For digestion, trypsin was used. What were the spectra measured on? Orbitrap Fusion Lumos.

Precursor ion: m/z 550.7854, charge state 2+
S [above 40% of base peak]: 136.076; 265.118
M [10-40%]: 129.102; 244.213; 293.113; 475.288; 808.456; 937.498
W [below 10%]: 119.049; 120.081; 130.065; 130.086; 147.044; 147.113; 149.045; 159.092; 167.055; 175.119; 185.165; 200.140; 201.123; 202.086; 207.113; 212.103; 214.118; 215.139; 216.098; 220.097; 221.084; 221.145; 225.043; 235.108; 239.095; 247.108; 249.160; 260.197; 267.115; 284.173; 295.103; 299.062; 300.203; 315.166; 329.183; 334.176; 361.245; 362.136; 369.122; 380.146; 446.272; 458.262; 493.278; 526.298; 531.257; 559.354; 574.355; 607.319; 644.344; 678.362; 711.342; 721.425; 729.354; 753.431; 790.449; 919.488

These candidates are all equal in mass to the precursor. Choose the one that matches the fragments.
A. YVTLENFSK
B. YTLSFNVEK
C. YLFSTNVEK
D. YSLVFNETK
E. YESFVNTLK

Best fit: E
Matches among the b and y ions: 2 for A, 3 for B, 2 for C, 2 for D and 10 for E.

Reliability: firm
Identified fragments: y1 147.113 | y2 260.197 | y3 361.245 | y4 475.288 | y5 574.355 | y6 721.425 | y7 808.456 | y8 937.498 | b2 293.113 | b3 380.146 | y1-H2O 129.102 | y1-NH3 130.086 | y4-NH3 458.262 | y7-H2O 790.449 | y8-H2O 919.488 | b3-H2O 362.136 | a2 265.118 | internal-SF-CO 207.113 | internal-VN 214.118 | internal-TL 215.139 | internal-NT 216.098 | internal-SF 235.108 | internal-VNT 315.166 | internal-NTL 329.183 | internal-SFV 334.176 | F immonium 120.081 | Y immonium 136.076